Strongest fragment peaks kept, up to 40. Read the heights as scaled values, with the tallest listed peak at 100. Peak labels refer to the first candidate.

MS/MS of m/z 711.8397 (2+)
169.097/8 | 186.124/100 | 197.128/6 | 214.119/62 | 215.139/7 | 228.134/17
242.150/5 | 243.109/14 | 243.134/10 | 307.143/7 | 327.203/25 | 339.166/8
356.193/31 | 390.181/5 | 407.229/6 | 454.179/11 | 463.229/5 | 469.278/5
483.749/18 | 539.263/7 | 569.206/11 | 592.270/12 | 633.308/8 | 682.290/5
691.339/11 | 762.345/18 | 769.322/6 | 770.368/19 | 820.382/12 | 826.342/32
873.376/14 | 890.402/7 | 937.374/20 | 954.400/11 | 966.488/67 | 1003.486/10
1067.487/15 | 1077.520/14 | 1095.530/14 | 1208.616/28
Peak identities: 307.143 (y2), 454.179 (y3), 569.206 (y4), 682.290 (y5), 769.322 (y6), 826.342 (y7), 954.400 (y8), 1067.487 (y9), 228.134 (b2), 356.193 (b3), 469.278 (b4), 390.181 (y3-CH4SO), 762.345 (y7-CH4SO), 890.402 (y8-CH4SO), 937.374 (y8-NH3), 1003.486 (y9-CH4SO), 339.166 (b3-NH3)
Possible sequences:
  LNQLQGSIDM(ox)C(cam)K - secure
Modifications: oxidation on M10 and carbamidomethylation on C11
Molecular formula: C57H99N17O21S2
Calculated mass: 1421.6643 Da
Share of listed intensity explained: 32%
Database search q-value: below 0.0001
Order not fixed by the main ion series: L1-N2, C11-K12
Probable co-eluting peptide: NVLEPVHEEVEK (2+, m/z 711.37): 214.119 (b2), 327.203 (b3), 633.308 (y5), 770.368 (y6), 966.488 (y8), 1095.530 (y9), 1208.616 (y10)

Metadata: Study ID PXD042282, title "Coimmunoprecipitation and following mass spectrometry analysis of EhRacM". The sample under study is from Entamoeba histolytica HM-1:IMSS. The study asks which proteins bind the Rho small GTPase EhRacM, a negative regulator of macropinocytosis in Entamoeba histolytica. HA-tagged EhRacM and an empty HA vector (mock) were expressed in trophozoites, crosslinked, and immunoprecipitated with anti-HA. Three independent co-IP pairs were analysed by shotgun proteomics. The sample: strain: HM-1:IMSS; material: trophozoites; genotype: empty vector (pEhEx-HA mock); treatment: DSP crosslinking; medium: BIS medium; extract: anti-HA co-immunoprecipitation eluate. Digestion was done with trypsin. These spectra were measured on Orbitrap Fusion Lumos.